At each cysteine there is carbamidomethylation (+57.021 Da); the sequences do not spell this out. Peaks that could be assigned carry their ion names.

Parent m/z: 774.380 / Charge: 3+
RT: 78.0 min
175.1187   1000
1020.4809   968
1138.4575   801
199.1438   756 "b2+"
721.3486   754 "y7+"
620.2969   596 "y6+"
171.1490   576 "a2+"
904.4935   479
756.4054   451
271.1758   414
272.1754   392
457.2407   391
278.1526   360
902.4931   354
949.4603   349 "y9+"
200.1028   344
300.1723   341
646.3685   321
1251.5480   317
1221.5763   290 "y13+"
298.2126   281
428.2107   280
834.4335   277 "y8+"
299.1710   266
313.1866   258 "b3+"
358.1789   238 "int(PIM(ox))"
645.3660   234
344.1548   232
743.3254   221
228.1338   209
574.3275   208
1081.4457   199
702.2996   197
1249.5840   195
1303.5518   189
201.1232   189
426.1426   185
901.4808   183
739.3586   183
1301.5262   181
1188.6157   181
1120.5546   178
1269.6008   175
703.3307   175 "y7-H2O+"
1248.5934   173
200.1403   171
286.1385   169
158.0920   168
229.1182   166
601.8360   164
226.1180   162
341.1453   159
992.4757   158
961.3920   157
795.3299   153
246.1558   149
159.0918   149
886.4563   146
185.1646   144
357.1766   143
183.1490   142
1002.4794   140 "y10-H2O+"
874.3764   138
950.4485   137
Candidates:
  VVNPIM(ox)TETVGGSADLTGSNNTK 90%
Modified residues: oxidation on M6; Calculated monoisotopic mass: 2320.1217 Da; Share of listed intensity explained: 24%; Protein match: Transketolase (tkt, Q5LSA3)
Likely also present: VVVIGGGDTAMDCVR [z=2] - y1+ 175.1187 | b3+ 298.2126 | y10+ 1081.4457 | y11+ 1138.4575 | y12+ 1251.5480

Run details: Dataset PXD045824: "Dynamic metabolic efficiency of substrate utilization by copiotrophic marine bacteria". Species in the dataset: Alteromonas macleodii and Ruegeria pomeroyi DSS-3. Sample details: strain: DSS-3; material: cells; medium: acetate. For digestion, trypsin was used. Note that the instrument was Orbitrap Fusion.